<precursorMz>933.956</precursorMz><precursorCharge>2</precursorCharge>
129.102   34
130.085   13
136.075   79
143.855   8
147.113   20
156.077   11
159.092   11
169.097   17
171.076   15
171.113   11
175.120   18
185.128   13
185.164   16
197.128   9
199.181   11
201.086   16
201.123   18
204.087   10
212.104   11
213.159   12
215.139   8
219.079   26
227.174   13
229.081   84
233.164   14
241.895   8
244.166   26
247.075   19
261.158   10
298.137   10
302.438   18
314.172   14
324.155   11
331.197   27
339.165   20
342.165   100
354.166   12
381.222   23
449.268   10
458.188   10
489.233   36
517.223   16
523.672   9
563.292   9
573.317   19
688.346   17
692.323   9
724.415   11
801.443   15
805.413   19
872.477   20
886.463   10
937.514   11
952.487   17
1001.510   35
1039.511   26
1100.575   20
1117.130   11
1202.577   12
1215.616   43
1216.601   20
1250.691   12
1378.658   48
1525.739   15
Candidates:
1. [Acetyl]-ADLFYDVEALDLESPK (confidence 85%)
Chemical formula: C85H127N17O30; Protein: Histidine-rich glycoprotein (HRG, P04196); Protein positions: 220-235; Protein's organism: Homo sapiens; Order taken from the database: A1-D2, L12-E13
Matched peaks:
147.11  y1
244.17  y2
331.20  y3
573.32  y5
688.35  y6
801.44  y7
872.48  y8
1001.51  y9
1100.58  y10
1215.62  y11
1378.66  y12
1525.74  y13
229.08  b2
342.17  b3
489.23  b4
129.10  y1-18
130.09  y1-17
324.16  b3-18
201.09  a2
314.17  a3
185.13  AL internal
233.16  LF-28 internal
261.16  LF internal
136.08  imm Y

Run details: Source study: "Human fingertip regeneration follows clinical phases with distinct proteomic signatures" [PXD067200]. The sample was taken from Homo sapiens. Proteolysis: trypsin. The experiment used Q Exactive HF as its mass spectrometer.